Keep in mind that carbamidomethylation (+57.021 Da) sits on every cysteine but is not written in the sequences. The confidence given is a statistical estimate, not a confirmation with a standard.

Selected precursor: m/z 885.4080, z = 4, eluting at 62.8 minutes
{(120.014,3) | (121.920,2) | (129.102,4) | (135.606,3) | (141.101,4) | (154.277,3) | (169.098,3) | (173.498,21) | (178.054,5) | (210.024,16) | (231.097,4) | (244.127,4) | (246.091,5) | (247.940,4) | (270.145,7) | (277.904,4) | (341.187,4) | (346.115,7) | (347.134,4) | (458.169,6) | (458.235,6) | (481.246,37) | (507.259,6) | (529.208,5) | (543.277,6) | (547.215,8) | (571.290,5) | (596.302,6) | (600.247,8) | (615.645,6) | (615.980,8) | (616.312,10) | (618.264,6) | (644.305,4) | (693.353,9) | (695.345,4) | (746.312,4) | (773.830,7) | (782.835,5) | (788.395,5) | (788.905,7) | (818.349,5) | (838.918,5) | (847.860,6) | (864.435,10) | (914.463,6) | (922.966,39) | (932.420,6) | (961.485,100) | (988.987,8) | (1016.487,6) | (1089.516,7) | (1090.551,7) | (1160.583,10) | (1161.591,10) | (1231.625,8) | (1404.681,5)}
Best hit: GGMTEAAQTDKQCGQMPATATTAAAQPPTAHGPER (prob. 0.90)
Modifications: only the fixed ones
Chemical formula: C143H232N46O53S3
Theoretical neutral mass: 3537.6035 Da
Share of listed intensity explained: 69%
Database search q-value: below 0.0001
From protein: BAG family molecular chaperone regulator 3 (Bag3, Q9JLV1)
Protein positions: 142-176
Neutral mass: 3537.603 Da
Stretches of unproven order: G1-M3, E5-A6, T9-M16, P17-A18, A20-A23, A25-Q26, P28-H31, G32-R35
Labelled peaks: 141.101: internal PA-CO, 169.098: internal PA, 231.097: internal TE, 246.091: b3, 270.145: internal PAT, 347.134: b4, 458.169: b5-H2O, 458.235: y4, 481.246: y9++, 529.208: b6-H2O, 543.277: internal PATATT, 547.215: b6, 600.247: b7-H2O, 615.645: y19+++, 615.980: y19+++ M+1, 616.312: y12++, 618.264: b7, 693.353: y14-H2O++, 746.312: b8, 773.830: b15-NH3++, 788.395: y16++, 838.918: y17++, 847.860: b16++, 864.435: y8, 914.463: y19-NH3++, 922.966: y19++, 961.485: y9, 1160.583: y11, 1161.591: y11 M+1, 1231.625: y12

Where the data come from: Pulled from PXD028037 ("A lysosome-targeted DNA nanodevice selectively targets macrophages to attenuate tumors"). Sample organism: Mus musculus. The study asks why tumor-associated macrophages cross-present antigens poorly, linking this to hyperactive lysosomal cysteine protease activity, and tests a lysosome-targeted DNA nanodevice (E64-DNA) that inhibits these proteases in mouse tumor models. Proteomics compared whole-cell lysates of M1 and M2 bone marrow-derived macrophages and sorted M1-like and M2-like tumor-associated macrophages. Proteins were subjected to digestion with trypsin. Run on Orbitrap Fusion Lumos, fragmented with HCD.